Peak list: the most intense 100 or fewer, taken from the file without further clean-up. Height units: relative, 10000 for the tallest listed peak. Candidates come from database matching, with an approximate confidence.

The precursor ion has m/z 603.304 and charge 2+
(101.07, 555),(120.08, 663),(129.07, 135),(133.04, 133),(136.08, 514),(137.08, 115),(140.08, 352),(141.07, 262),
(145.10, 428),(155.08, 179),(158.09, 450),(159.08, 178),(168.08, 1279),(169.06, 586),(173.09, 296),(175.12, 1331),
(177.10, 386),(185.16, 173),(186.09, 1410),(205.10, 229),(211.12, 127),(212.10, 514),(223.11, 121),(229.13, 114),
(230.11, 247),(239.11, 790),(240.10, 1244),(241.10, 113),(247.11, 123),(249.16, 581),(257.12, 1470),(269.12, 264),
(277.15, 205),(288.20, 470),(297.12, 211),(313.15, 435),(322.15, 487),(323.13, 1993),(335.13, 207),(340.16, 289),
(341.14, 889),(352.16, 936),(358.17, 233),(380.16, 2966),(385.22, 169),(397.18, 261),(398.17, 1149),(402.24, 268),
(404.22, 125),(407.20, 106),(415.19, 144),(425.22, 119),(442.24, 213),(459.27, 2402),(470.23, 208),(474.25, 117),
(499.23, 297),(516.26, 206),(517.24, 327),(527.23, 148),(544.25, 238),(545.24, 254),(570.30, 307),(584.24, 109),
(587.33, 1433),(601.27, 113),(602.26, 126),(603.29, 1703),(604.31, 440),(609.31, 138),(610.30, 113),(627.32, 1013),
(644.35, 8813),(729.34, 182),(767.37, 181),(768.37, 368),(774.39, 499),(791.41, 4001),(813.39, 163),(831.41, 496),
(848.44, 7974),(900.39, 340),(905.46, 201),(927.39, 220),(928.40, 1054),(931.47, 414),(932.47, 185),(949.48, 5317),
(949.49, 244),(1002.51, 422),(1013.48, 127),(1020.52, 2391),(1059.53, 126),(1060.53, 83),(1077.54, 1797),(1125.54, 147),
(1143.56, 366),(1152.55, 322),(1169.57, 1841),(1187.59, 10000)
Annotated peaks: y1 +R 175.12, y2 +I 288.20, y3 +N 402.24, y4 +G 459.27, y5 +Q 587.33, y6 +G 644.35, y7 +F 791.41, y8 +G 848.44, y9 +T 949.48, y10 +A 1020.52, y11 +G 1077.54, b2 +QG 186.09, b3 +A 257.12, b4 +T 358.17, b5 +G 415.19, y3-NH3 385.22, y4-NH3 442.24, y5-NH3 570.30, y6-NH3 627.32, y7-NH3 774.39, y8-NH3 831.41, y9-H2O 931.47, y10-H2O 1002.51, y11-H2O 1059.53, b2-H2O 168.08, b2-NH3 169.06, b3-H2O 239.11, b3-NH3 240.10, b4-H2O 340.16, b4-NH3 341.14, b5-H2O 397.18, b5-NH3 398.17, b6-H2O 544.25, b6-NH3 545.24, b7-H2O 601.27, b8-H2O 729.34, b10-H2O 900.39, b11-H2O 1013.48, a1 101.07, a2 158.09, a3 229.13, internal GA 129.07, internal TG-H2O 141.07, internal AT-CO 145.10, internal AT-H2O 155.08, internal TG 159.08, internal AT 173.09, internal GF-CO 177.10, internal GF 205.10, internal GAT-H2O 212.10, internal GAT 230.11, Imm-F 120.08, b3-NH3 iso1 241.10, y9-H2O iso1 932.47, y11-H2O iso1 1060.53
Peptide candidates:
1. QGATGFGQGNIR [very strong]
Elemental formula: C50H80N18O17; Calculated monoisotopic mass: 1204.5949 Da; Matched intensity: 66%; Bonds covered: 11 of 11; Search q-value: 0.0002; Measured neutral mass: 1204.593 Da; Order not fixed by the main ion series: none
Another precursor seems to contribute: YIC(cam)YAEQTR/2 at m/z 602.28, with y3 404.22, y5 604.31, y6 767.37, y7 927.39

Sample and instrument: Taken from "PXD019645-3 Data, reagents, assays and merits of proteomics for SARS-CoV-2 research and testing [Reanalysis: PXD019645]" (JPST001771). Conditions of this sample: material: cells. The digesting enzyme was trypsin. The instrument used was Orbitrap Fusion Lumos.